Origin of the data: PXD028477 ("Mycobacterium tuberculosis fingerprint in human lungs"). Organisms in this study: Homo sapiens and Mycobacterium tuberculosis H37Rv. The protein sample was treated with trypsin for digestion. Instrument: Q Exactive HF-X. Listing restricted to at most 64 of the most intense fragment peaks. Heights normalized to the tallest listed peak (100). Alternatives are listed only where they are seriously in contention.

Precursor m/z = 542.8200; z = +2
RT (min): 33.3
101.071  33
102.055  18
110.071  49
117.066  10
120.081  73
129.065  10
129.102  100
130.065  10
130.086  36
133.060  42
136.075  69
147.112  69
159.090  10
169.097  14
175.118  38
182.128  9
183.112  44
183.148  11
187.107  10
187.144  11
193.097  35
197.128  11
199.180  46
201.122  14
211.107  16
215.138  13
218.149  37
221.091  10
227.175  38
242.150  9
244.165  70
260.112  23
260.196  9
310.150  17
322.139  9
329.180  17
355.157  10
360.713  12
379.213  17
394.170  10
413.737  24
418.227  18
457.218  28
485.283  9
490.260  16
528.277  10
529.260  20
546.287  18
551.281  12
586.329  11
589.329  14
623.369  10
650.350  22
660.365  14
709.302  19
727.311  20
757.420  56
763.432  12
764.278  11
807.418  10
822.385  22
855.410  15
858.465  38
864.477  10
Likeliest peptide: LITPAVVSER
Estimated confidence: 95%
Elemental formula: C48H85N13O15 | Backbone bonds with an ion: 6 of 9 | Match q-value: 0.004 | Protein match: Small ribosomal subunit protein eS25 (RPS25, P62851) | Position in protein: 67-76 | Species: Homo sapiens | Measured neutral mass: 1083.625 Da | Residues whose order the peaks leave open: V7-E9
Annotation:
  757.420 y7
  199.180 a2
  175.118 y1
  858.465 y8
  227.175 b2
  102.055 imm E
  379.213 y7^2
  490.260 y4
  660.365 y6
  589.329 y5